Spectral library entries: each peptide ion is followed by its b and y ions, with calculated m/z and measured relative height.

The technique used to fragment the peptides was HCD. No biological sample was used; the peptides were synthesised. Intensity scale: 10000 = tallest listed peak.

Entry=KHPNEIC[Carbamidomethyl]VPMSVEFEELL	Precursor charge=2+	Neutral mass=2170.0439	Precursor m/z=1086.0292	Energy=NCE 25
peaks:
x: 132.102, rel: 123, ann: y1
x: 245.186, rel: 437, ann: y2
x: 266.161, rel: 1019, ann: b2
x: 374.229, rel: 297, ann: y3
x: 477.257, rel: 128, ann: b4
x: 503.271, rel: 284, ann: y4
x: 606.299, rel: 337, ann: b5
x: 647.308, rel: 177, ann: b11(2+)
x: 650.340, rel: 389, ann: y5
x: 696.842, rel: 240, ann: b12(2+)
x: 719.383, rel: 968, ann: b6
x: 761.363, rel: 1685, ann: b13(2+)
x: 779.382, rel: 347, ann: y6
x: 834.897, rel: 1569, ann: b14(2+)
x: 878.451, rel: 138, ann: y7
x: 879.414, rel: 737, ann: b7
x: 899.419, rel: 3867, ann: b15(2+)
x: 963.940, rel: 9932, ann: b16(2+)
x: 965.483, rel: 112, ann: y8
x: 978.483, rel: 6030, ann: b8
x: 1020.482, rel: 10000, ann: b17(2+)
x: 1075.535, rel: 119, ann: b9
x: 1193.576, rel: 2593, ann: y10
x: 1206.576, rel: 498, ann: b10
x: 1292.644, rel: 156, ann: y11
x: 1293.608, rel: 176, ann: b11
x: 1392.676, rel: 573, ann: b12
x: 1521.719, rel: 143, ann: b13

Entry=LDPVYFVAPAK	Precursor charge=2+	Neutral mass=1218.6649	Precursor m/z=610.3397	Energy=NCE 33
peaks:
x: 147.113, rel: 997, ann: y1
x: 218.150, rel: 412, ann: y2
x: 229.118, rel: 1818, ann: b2
x: 315.203, rel: 6685, ann: y3
x: 326.171, rel: 738, ann: b3
x: 386.240, rel: 3350, ann: y4
x: 398.224, rel: 121, ann: y7(2+)
x: 425.239, rel: 265, ann: b4
x: 447.758, rel: 35, ann: y8(2+)
x: 485.308, rel: 1835, ann: y5
x: 496.284, rel: 6465, ann: y9(2+)
x: 553.798, rel: 83, ann: y10(2+)
x: 588.303, rel: 208, ann: b5
x: 632.377, rel: 3464, ann: y6
x: 735.371, rel: 110, ann: b6
x: 795.440, rel: 10000, ann: y7
x: 834.440, rel: 31, ann: b7
x: 894.508, rel: 1893, ann: y8
x: 905.477, rel: 36, ann: b8
x: 991.561, rel: 2086, ann: y9
x: 1106.588, rel: 281, ann: y10

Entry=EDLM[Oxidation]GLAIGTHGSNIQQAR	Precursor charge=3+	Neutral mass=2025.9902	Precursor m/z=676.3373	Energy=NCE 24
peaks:
x: 175.119, rel: 199, ann: y1
x: 245.077, rel: 980, ann: b2
x: 246.156, rel: 42, ann: y2
x: 358.161, rel: 625, ann: b3
x: 365.204, rel: 50, ann: y6(2+)
x: 374.215, rel: 146, ann: y3
x: 502.273, rel: 314, ann: y4
x: 505.196, rel: 426, ann: b4
x: 505.760, rel: 464, ann: y9(2+)
x: 556.284, rel: 292, ann: y10(2+)
x: 562.218, rel: 161, ann: b5
x: 584.794, rel: 3667, ann: y11(2+)
x: 615.357, rel: 112, ann: y5
x: 641.337, rel: 2754, ann: y12(2+)
x: 675.302, rel: 201, ann: b6
x: 676.855, rel: 10000, ann: y13(2+)
x: 729.400, rel: 138, ann: y6
x: 733.397, rel: 1249, ann: y14(2+)
x: 746.339, rel: 154, ann: b7
x: 761.908, rel: 9458, ann: y15(2+)
x: 816.432, rel: 216, ann: y7
x: 835.426, rel: 2932, ann: y16(2+)
x: 859.423, rel: 110, ann: b8
x: 873.454, rel: 732, ann: y8
x: 891.968, rel: 625, ann: y17(2+)
x: 949.481, rel: 132, ann: y18(2+)
x: 1010.513, rel: 155, ann: y9
x: 1111.560, rel: 48, ann: y10
x: 1168.582, rel: 190, ann: y11
x: 1281.666, rel: 35, ann: y12

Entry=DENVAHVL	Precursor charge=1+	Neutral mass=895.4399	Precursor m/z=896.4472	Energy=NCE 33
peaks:
x: 231.170, rel: 313, ann: y2
x: 245.077, rel: 1171, ann: b2
x: 359.120, rel: 4282, ann: b3
x: 368.229, rel: 5615, ann: y3
x: 439.266, rel: 1930, ann: y4
x: 458.188, rel: 4060, ann: b4
x: 529.225, rel: 2964, ann: b5
x: 538.335, rel: 191, ann: y5
x: 652.378, rel: 408, ann: y6
x: 666.284, rel: 10000, ann: b6
x: 765.353, rel: 4497, ann: b7
x: 781.420, rel: 227, ann: y7

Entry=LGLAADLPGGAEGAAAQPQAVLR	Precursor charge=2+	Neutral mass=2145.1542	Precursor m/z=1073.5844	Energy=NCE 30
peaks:
x: 171.113, rel: 283, ann: b2
x: 175.119, rel: 580, ann: y1
x: 284.197, rel: 1323, ann: b3
x: 288.203, rel: 562, ann: y2
x: 355.234, rel: 823, ann: b4
x: 387.271, rel: 378, ann: y3
x: 426.271, rel: 505, ann: b5
x: 458.309, rel: 402, ann: y4
x: 541.298, rel: 3801, ann: b6
x: 586.367, rel: 98, ann: y5
x: 654.382, rel: 1194, ann: b7
x: 683.420, rel: 3611, ann: y6
x: 746.897, rel: 1895, ann: y16(2+)
x: 751.435, rel: 46, ann: b8
x: 803.439, rel: 465, ann: y17(2+)
x: 808.456, rel: 67, ann: b9
x: 811.478, rel: 756, ann: y7
x: 865.478, rel: 121, ann: b10
x: 882.516, rel: 876, ann: y8
x: 936.515, rel: 144, ann: b11
x: 953.553, rel: 936, ann: y9
x: 1024.590, rel: 311, ann: y10
x: 1065.557, rel: 150, ann: b12
x: 1081.611, rel: 1310, ann: y11
x: 1193.616, rel: 105, ann: b14
x: 1210.654, rel: 860, ann: y12
x: 1264.653, rel: 86, ann: b15
x: 1281.691, rel: 410, ann: y13
x: 1335.690, rel: 58, ann: b16
x: 1338.712, rel: 538, ann: y14
x: 1395.734, rel: 762, ann: y15
x: 1463.749, rel: 77, ann: b17
x: 1492.787, rel: 10000, ann: y16
x: 1605.871, rel: 607, ann: y17
x: 1720.898, rel: 457, ann: y18

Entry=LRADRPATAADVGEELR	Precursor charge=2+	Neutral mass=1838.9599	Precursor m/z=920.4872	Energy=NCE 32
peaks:
x: 175.119, rel: 1772, ann: y1
x: 270.192, rel: 382, ann: b2
x: 288.203, rel: 3164, ann: y2
x: 417.246, rel: 796, ann: y3
x: 456.257, rel: 10000, ann: b4
x: 569.802, rel: 1218, ann: b11(2+)
x: 603.310, rel: 211, ann: y5
x: 612.358, rel: 1179, ann: b5
x: 692.863, rel: 1938, ann: y13(2+)
x: 702.378, rel: 8452, ann: y6
x: 712.368, rel: 253, ann: b14(2+)
x: 776.889, rel: 826, ann: b15(2+)
x: 785.895, rel: 687, ann: y15(2+)
x: 817.405, rel: 277, ann: y7
x: 833.431, rel: 1066, ann: b16(2+)
x: 1138.596, rel: 3020, ann: b11
x: 1228.617, rel: 2686, ann: y12
x: 1384.718, rel: 2976, ann: y13
x: 1423.729, rel: 335, ann: b14
x: 1552.771, rel: 499, ann: b15

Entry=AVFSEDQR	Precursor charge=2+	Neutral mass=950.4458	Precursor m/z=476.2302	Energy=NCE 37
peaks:
x: 171.113, rel: 2142, ann: b2
x: 175.119, rel: 1313, ann: y1
x: 303.178, rel: 10000, ann: y2
x: 318.181, rel: 65, ann: b3
x: 418.204, rel: 919, ann: y3
x: 547.247, rel: 1429, ann: y4
x: 634.279, rel: 5249, ann: y5
x: 781.348, rel: 5967, ann: y6
x: 880.416, rel: 68, ann: y7

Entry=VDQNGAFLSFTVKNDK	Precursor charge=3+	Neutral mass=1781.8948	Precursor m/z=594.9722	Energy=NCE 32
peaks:
x: 147.113, rel: 7573, ann: y1
x: 215.103, rel: 6167, ann: b2
x: 262.140, rel: 1595, ann: y2
x: 343.161, rel: 1119, ann: b3
x: 352.701, rel: 840, ann: y6(2+)
x: 376.183, rel: 3396, ann: y3
x: 469.751, rel: 2421, ann: y8(2+)
x: 504.278, rel: 4866, ann: y4
x: 526.293, rel: 3679, ann: y9(2+)
x: 599.827, rel: 4377, ann: y10(2+)
x: 603.346, rel: 3447, ann: y5
x: 635.346, rel: 1555, ann: y11(2+)
x: 663.856, rel: 4536, ann: y12(2+)
x: 704.394, rel: 5518, ann: y6
x: 720.878, rel: 5742, ann: y13(2+)
x: 761.388, rel: 4316, ann: b14(2+)
x: 784.907, rel: 2377, ann: y14(2+)
x: 842.420, rel: 5425, ann: y15(2+)
x: 851.462, rel: 4199, ann: y7
x: 938.494, rel: 10000, ann: y8
x: 1051.578, rel: 3923, ann: y9
x: 1198.647, rel: 3445, ann: y10
x: 1269.684, rel: 734, ann: y11
x: 1326.705, rel: 1094, ann: y12

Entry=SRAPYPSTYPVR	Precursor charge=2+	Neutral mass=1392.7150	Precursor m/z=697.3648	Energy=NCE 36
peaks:
x: 175.119, rel: 10000, ann: y1
x: 244.140, rel: 5176, ann: b2
x: 315.178, rel: 2316, ann: b3
x: 371.240, rel: 2372, ann: y3
x: 410.222, rel: 2126, ann: y7(2+)
x: 491.753, rel: 651, ann: y8(2+)
x: 575.294, rel: 2551, ann: b5
x: 653.849, rel: 595, ann: y11(2+)
x: 722.383, rel: 1852, ann: y6
x: 819.436, rel: 7451, ann: y7
x: 860.426, rel: 1716, ann: b8
x: 982.499, rel: 1733, ann: y8
x: 1023.489, rel: 2981, ann: b9
x: 1079.552, rel: 5059, ann: y9
x: 1150.589, rel: 2688, ann: y10

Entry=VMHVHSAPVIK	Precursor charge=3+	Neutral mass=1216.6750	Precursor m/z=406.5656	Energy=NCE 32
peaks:
x: 147.113, rel: 10000, ann: y1
x: 228.663, rel: 1338, ann: y4(2+)
x: 231.116, rel: 1199, ann: b2
x: 260.197, rel: 6836, ann: y2
x: 302.655, rel: 980, ann: b5(2+)
x: 346.171, rel: 1431, ann: b6(2+)
x: 359.265, rel: 1238, ann: y3
x: 368.175, rel: 7446, ann: b3
x: 376.227, rel: 1130, ann: y7(2+)
x: 381.689, rel: 2426, ann: b7(2+)
x: 425.761, rel: 442, ann: y8(2+)
x: 430.216, rel: 1979, ann: b8(2+)
x: 456.318, rel: 8833, ann: y4
x: 467.243, rel: 538, ann: b4
x: 494.290, rel: 3237, ann: y9(2+)
x: 527.355, rel: 1863, ann: y5
x: 559.811, rel: 1934, ann: y10(2+)
x: 604.302, rel: 499, ann: b5
x: 614.387, rel: 4246, ann: y6
x: 691.334, rel: 457, ann: b6
x: 751.446, rel: 7651, ann: y7
x: 762.372, rel: 2881, ann: b7
x: 850.515, rel: 3035, ann: y8
x: 859.424, rel: 2881, ann: b8

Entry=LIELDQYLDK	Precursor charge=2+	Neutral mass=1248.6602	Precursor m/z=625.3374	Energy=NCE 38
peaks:
x: 147.113, rel: 8643, ann: y1
x: 227.175, rel: 10000, ann: b2
x: 262.140, rel: 3884, ann: y2
x: 356.218, rel: 2157, ann: b3
x: 375.224, rel: 4436, ann: y3
x: 512.253, rel: 1309, ann: y8(2+)
x: 538.287, rel: 4792, ann: y4
x: 666.346, rel: 2681, ann: y5
x: 781.373, rel: 3682, ann: y6
x: 894.457, rel: 4785, ann: y7
x: 1023.499, rel: 6694, ann: y8
x: 1136.583, rel: 1072, ann: y9